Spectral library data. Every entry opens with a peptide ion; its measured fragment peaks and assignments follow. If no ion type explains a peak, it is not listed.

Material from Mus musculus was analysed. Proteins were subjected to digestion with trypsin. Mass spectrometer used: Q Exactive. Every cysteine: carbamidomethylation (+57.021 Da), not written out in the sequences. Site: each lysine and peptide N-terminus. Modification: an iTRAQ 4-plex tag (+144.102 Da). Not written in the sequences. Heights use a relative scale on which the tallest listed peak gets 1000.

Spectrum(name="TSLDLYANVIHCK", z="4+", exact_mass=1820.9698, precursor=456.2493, peaks=[(110.071, 340, "immonium H"), (136.076, 1000, "immonium Y"), (145.108, 324, "intact tag"), (285.154, 122, "internal ANV"), (291.215, 536, "y1"), (294.656, 295, "y3^2"), (349.150, 123, "internal YAN"), (446.273, 150, "b3"), (451.246, 519, "y2"), (561.300, 963, "b4"), (588.304, 400, "y3"), (674.386, 138, "b5"), (701.391, 178, "y4")])
Conf.: very high

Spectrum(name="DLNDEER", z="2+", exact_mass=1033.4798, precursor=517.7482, peaks=[(112.087, 67, "immonium R-NH3"), (145.109, 265, "intact tag"), (158.092, 169, "y1-NH3"), (175.119, 1000, "y1"), (232.141, 107, "a1"), (260.136, 363, "b1"), (304.161, 402, "y2"), (373.220, 79, "b2"), (433.204, 324, "y3"), (487.263, 139, "b3"), (645.249, 70, "y5-NH3"), (662.274, 143, "y5"), (731.333, 148, "b5"), (775.359, 420, "y6")])
Conf.: very high

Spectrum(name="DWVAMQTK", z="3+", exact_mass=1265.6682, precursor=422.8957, peaks=[(101.071, 132, "immonium Q"), (104.053, 356, "immonium M"), (145.108, 154, "intact tag"), (251.659, 77, "y3-H2O^2"), (260.136, 602, "b1"), (291.215, 1000, "y1"), (374.252, 88, "y2-H2O"), (392.262, 632, "y2"), (418.221, 179, "a2"), (446.216, 800, "b2"), (502.312, 126, "y3-H2O"), (503.294, 601, "y3-NH3"), (517.289, 342, "a3"), (520.321, 92, "y3"), (545.284, 703, "b3"), (616.322, 413, "b4"), (651.362, 56, "y4")])
Conf.: very high

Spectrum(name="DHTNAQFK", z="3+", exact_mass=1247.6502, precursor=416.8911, peaks=[(101.071, 71, "immonium Q"), (110.072, 405, "immonium H"), (120.081, 147, "immonium F"), (145.108, 184, "intact tag"), (199.102, 249, "b2^2"), (240.620, 292, "b3-H2O^2"), (249.625, 111, "b3^2"), (260.136, 149, "b1"), (291.215, 1000, "y1"), (297.641, 240, "b4-H2O^2"), (306.647, 227, "b4^2"), (342.165, 154, "b5^2"), (369.201, 100, "a2"), (397.196, 342, "b2"), (438.284, 655, "y2"), (480.233, 111, "b3-H2O"), (549.316, 408, "y3-NH3"), (612.287, 91, "b4")])
Conf.: very high

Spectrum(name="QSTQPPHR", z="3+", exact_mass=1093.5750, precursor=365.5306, peaks=[(101.071, 216, "immonium Q"), (110.071, 983, "immonium H"), (145.109, 268, "intact tag"), (158.092, 234, "y1-NH3"), (175.119, 1000, "y1"), (207.124, 113, "internal PH-CO"), (235.119, 427, "internal PH"), (245.173, 131, "a1"), (273.168, 432, "b1"), (295.151, 213, "y2-NH3"), (312.178, 268, "y2"), (342.189, 130, "b2-H2O"), (360.200, 169, "b2"), (392.203, 203, "y3-NH3"), (409.230, 946, "y3"), (433.253, 83, "a3"), (443.238, 316, "b3-H2O"), (461.247, 134, "b3"), (506.283, 489, "y4"), (617.316, 88, "y5-NH3")])
Conf.: very high